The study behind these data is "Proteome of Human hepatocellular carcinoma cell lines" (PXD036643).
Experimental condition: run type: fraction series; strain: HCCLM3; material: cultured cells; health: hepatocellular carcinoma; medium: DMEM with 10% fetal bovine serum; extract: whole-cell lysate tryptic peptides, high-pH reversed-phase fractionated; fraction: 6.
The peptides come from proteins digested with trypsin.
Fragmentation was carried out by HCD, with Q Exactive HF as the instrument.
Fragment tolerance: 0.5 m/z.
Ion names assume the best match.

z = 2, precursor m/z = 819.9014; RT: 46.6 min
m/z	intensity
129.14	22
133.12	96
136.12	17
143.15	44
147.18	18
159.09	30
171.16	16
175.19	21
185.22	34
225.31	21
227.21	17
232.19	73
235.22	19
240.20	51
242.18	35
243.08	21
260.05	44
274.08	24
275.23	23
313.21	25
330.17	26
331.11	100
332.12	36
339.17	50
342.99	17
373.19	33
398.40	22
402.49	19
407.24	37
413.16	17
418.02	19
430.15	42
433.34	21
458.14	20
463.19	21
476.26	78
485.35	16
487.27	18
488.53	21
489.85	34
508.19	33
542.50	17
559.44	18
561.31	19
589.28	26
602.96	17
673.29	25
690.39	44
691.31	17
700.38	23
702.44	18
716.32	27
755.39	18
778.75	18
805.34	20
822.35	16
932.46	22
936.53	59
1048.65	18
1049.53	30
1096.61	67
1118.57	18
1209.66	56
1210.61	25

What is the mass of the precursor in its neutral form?
It is 1637.788 Da, since (m/z − 1.00728) × 2 gives that value.

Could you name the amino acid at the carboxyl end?
Lysine, written K.

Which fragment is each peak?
[(147.18, "y1 +K"), (476.26, "y4 +SNK"), (589.28, "y5 +I"), (690.39, "y6 +T"), (805.34, "y7 +D"), (936.53, "y8 +M"), (1096.61, "y9 +C[Carbamidomethyl]"), (1209.66, "y10 +I"), (171.16, "b2 +GI"), (331.11, "b3 +C[Carbamidomethyl]"), (430.15, "b4 +V"), (129.14, "y1-H2O"), (673.29, "y6-NH3"), (313.21, "b3-H2O"), (143.15, "a2"), (691.31, "y6 isotope"), (1210.61, "y10 isotope")]

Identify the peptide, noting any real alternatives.
GIC[Carbamidomethyl]VIC[Carbamidomethyl]MDTISNKK [high, 99%]

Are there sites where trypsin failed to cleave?
Missed cleavages: 1; C-terminal to K13.

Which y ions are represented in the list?
y1, y4, y5, y6, y7, y8, y9 and y10.

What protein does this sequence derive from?
E3 ubiquitin-protein ligase DTX3L (DTX3L, Q8TDB6), residues 559 to 572.

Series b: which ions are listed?
b2, b3 and b4.